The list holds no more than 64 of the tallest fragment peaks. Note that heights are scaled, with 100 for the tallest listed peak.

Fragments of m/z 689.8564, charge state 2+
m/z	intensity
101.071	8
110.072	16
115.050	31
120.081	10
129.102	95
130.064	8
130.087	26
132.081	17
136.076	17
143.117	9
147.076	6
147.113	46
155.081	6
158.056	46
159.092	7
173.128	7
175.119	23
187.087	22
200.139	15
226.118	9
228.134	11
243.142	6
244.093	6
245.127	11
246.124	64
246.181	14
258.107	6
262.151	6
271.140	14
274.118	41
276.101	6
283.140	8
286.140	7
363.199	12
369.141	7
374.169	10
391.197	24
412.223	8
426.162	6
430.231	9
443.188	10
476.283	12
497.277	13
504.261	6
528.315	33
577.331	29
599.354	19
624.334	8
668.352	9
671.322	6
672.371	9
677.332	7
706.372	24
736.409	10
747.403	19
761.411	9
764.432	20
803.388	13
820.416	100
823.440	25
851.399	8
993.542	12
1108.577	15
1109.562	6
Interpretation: [+43.0058]-NLDGISHAPNAVK
P(correct): 99%
Modified residues: carbamylation on the N-terminus; Formula: C58H95N19O20; Matched intensity: 40%; Backbone bonds with an ion: 10 of 12; Source protein: Gamma-glutamyl hydrolase (GGH, Q92820); Position in protein: 254-266; Species: Homo sapiens; Neutral mass: 1377.698 Da; Order not fixed by the main ion series: P9-A11
Annotation:
ion	m/z
y1-H2O	129.102
b1	158.056
y1	147.113
y5	528.315
y1-NH3	130.087
y8	823.440
y6	599.354
immonium H	110.072
y11	1108.577
y2	246.181
b2	271.140
y10²⁺	497.277
y10	993.542
y7	736.409
b4	443.188
internal APN	283.140
y8²⁺	412.223
b8	851.399
b3-NH3	369.141
internal LDG	286.140
a2	243.142
b4-NH3	426.162

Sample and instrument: The biological source of the sample is Homo sapiens. Sample details: material: liver tissue; method: LC-MS/MS, Q Exactive HF. Proteins were subjected to digestion with trypsin. The fragments were produced by HCD.